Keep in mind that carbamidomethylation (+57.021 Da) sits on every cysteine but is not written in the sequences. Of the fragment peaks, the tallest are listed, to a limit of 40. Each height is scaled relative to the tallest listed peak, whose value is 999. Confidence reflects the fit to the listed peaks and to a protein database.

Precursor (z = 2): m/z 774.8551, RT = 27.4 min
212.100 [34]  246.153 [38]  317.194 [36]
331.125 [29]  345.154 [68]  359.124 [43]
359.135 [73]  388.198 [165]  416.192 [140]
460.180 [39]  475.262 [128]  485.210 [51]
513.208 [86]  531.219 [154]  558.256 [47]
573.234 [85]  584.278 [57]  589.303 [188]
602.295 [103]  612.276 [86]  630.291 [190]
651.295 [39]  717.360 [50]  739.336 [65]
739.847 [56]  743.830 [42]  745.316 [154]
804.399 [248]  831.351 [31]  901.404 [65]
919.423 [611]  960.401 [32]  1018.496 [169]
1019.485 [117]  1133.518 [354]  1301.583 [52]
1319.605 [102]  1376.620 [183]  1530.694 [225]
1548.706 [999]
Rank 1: ATGWDVDSQNGTAAR
Confidence: almost certain
Also possible: n/a
PTMs: none
Formula: C63H97N21O25
Precursor error: -0.5 ppm
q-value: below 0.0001
Residues the ladder does not order: G11-T12, A14-R15
Peak identities:
1548.706: precursor
919.423: y9
1133.518: y11
804.399: y8
630.291: b6
589.303: y6
1376.620: y13
1018.496: y10
388.198: a4
531.219: b5
745.316: b7
416.192: b4
475.262: y5
602.295: a6
1319.605: y12
513.208: b5-H2O
612.276: b6-H2O
359.135: internal-GWD
345.154: internal-TGW
739.336: y14^2
901.404: y9-H2O
1301.583: y12-H2O
717.360: y7
558.256: y11-H2O^2
651.295: y12-H2O^2
460.180: internal-TGWD
246.153: y2
317.194: y3
212.100: b3-H2O
960.401: b9
331.125: internal-DSQ

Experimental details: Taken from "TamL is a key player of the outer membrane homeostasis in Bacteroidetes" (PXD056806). Source species: Flavobacterium johnsoniae. The enzyme used for digestion was trypsin. Acquisition was done on timsTOF Pro.